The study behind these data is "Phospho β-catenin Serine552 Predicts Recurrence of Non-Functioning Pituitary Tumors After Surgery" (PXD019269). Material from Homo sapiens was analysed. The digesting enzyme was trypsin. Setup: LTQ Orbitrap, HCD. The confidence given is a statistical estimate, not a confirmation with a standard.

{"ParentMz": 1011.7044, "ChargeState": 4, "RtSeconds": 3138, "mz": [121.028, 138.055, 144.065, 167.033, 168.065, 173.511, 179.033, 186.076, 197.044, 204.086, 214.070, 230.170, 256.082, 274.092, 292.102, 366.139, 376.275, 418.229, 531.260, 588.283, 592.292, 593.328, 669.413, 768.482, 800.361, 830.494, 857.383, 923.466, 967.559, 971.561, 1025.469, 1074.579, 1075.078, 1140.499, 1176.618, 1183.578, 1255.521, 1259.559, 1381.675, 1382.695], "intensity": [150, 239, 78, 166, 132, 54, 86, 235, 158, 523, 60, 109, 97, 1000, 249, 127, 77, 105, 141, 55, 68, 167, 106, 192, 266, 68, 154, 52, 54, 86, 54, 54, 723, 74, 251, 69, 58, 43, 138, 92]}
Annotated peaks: 138.055 is HexNAc fragment oxonium; 144.065 is HexNAc fragment oxonium; 168.065 is HexNAc-2H2O oxonium; 186.076 is HexNAc-H2O oxonium; 204.086 is HexNAc oxonium; 230.170 is cleaved tag; 274.092 is NeuAc-H2O oxonium; 292.102 is NeuAc oxonium; 366.139 is HexHexNAc oxonium; 376.275 is y1+; 592.292 is y8++; 593.328 is y3+; 669.413 is b5+; 768.482 is b6+; 923.466 is y6+; 1075.078 is Y0++; 1176.618 is Y1++; 1183.578 is y8+; 1381.675 is y10+
Rank 1: [+229.1629]-GPTLAVPTPYGC[+57.0215]IGC[+57.0215]K[+229.1629] with O-linked sugar of composition HexNAc2Hex2NeuAc4 (+1894.646 Da) (unlocalised) (0.90)
Observed mass: 4042.788 Da